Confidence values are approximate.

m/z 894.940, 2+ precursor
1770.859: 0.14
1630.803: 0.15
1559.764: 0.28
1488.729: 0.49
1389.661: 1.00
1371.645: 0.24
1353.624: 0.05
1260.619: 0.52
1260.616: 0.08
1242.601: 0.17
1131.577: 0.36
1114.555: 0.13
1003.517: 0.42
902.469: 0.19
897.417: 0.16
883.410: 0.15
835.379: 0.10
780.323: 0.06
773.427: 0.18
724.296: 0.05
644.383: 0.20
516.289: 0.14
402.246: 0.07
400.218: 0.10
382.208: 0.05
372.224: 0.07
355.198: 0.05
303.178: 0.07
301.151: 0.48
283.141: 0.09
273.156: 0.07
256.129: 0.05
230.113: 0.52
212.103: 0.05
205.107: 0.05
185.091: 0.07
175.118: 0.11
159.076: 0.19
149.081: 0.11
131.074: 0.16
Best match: SAAAVEEQTEEKNVQR
Assignment confidence: 0.99
Monoisotopic mass: 1787.8650 Da | Share of listed intensity explained: 83% | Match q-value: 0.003 | From protein: Large ribosomal subunit protein uL5c (PHYPA_002810, A0A2K1L1W3) | Position in protein: 57-72 | Neutral mass: 1787.865 Da | Specificity: one end was not made by the enzyme | Residues whose order the peaks leave open: S1-A2
Matched peaks:
159.076 → b2
175.118 → y1
212.103 → b3-H2O
230.113 → b3
273.156 → a4
283.141 → b4-H2O
301.151 → b4
303.178 → y2
372.224 → a5
382.208 → b5-H2O
400.218 → b5
402.246 → y3
516.289 → y4
644.383 → y5
773.427 → y6
902.469 → y7
1003.517 → y8
1114.555 → y9-NH3
1131.577 → y9
1242.601 → y10-H2O
1260.619 → y10
1371.645 → y11-H2O
1389.661 → y11
1488.729 → y12
1559.764 → y13
1630.803 → y14

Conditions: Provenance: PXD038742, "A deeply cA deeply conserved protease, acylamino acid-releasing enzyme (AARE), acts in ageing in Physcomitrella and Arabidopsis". The study examines the role of acylamino acid-releasing enzymes (AARE), proteases acting on oxidized proteins, in plant ageing in the moss Physcomitrella and in Arabidopsis. Proteomics here covers immunoprecipitations of Citrine-tagged PpAARE isoforms from Physcomitrella protonema to identify the tagged protein and its interaction partners, including other AARE isoforms. Recorded for this sample: organism: Physcomitrella patens. Peptides were generated by digestion with trypsin. MS used: Q Exactive.